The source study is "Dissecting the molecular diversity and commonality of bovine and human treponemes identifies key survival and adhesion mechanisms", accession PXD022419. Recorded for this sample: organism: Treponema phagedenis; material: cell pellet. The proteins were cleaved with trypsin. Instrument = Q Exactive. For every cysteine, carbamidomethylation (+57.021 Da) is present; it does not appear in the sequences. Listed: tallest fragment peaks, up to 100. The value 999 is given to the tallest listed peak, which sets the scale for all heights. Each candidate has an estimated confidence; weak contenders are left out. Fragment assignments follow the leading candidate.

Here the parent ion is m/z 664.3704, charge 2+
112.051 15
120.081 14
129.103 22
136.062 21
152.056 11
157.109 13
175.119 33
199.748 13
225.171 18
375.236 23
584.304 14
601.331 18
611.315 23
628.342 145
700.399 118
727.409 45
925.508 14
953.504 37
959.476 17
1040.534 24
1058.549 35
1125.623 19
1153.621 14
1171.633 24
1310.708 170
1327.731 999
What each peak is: 1327.731 [parent] | 628.342 [b6] | 700.399 [y6] | 727.409 [b7] | 953.504 [b9] | 1058.549 [y10] | 175.119 [y1] | 1171.633 [y11] | 1040.534 [b10] | 375.236 [y3] | 611.315 [b6-NH3] | 1125.623 [a11] | 601.331 [y5] | 959.476 [y9] | 584.304 [y5-NH3] | 1153.621 [b11] | 925.508 [a9] | 157.109 [y1-H2O]
Ranked matches:
* RIVSGDVPESLR | 99%
Molecular formula: C56H98N18O19
Calculated mass: 1326.7256 Da
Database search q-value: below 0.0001
From protein: Chaperone protein ClpB (clpB, A0AAE6ITN5)
Residues: 222-233
Precursor neutral mass: 1326.726 Da
Order not fixed by the main ion series: S4-D6, P8-E9